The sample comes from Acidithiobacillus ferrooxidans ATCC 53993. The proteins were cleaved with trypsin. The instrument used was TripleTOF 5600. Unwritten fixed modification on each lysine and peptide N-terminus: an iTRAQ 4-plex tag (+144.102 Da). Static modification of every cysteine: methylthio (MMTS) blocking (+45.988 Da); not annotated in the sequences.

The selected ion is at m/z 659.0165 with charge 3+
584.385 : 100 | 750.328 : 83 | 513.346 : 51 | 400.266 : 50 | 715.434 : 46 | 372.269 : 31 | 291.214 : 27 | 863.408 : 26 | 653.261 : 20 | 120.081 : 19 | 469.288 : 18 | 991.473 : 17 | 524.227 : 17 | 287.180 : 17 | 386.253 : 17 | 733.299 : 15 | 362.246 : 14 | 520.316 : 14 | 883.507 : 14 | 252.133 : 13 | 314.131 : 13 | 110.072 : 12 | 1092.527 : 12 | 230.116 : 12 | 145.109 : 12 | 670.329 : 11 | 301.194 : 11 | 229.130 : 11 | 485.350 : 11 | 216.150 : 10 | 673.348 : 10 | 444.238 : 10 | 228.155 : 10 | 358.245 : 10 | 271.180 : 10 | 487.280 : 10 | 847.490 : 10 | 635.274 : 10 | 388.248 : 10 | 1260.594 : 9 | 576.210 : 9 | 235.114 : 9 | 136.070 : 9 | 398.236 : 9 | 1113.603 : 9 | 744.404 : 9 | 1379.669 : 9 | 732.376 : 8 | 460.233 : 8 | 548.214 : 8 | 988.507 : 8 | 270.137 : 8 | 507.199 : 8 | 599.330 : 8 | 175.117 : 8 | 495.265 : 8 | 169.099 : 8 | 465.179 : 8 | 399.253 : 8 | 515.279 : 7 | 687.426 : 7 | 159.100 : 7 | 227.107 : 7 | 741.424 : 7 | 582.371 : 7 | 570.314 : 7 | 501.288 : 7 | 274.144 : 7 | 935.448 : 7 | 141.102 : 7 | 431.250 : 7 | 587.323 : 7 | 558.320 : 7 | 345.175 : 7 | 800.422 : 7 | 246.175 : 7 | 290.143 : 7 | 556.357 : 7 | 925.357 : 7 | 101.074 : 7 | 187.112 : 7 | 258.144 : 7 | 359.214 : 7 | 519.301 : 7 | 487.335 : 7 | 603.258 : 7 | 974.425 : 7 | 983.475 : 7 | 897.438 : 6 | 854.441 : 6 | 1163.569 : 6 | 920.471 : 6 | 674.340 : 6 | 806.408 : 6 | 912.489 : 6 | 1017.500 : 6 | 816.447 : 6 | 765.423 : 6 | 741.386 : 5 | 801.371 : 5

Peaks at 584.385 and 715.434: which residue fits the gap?
The separation is 131.049, consistent with methionine (M) at residue mass 131.040.

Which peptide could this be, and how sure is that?
VGVLAMPATQLPESCLR (confidence 0.99)

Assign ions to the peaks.
145.109 -> intact tag | 175.117 -> y1 | 271.180 -> y2-NH3 | 301.194 -> b2 | 314.131 -> int PES | 372.269 -> a3 | 400.266 -> b3 | 485.350 -> a4 | 507.199 -> y4-NH3 | 513.346 -> b4 | 524.227 -> y4 | 576.210 -> int PESCL | 584.385 -> b5 | 635.274 -> y5-H2O | 653.261 -> y5 | 687.426 -> a6 | 715.434 -> b6 | 733.299 -> y6-NH3 | 750.328 -> y6 | 863.408 -> y7 | 883.507 -> b8 | 974.425 -> y8-NH3 | 991.473 -> y8 | 1092.527 -> y9 | 1163.569 -> y10 | 1260.594 -> y11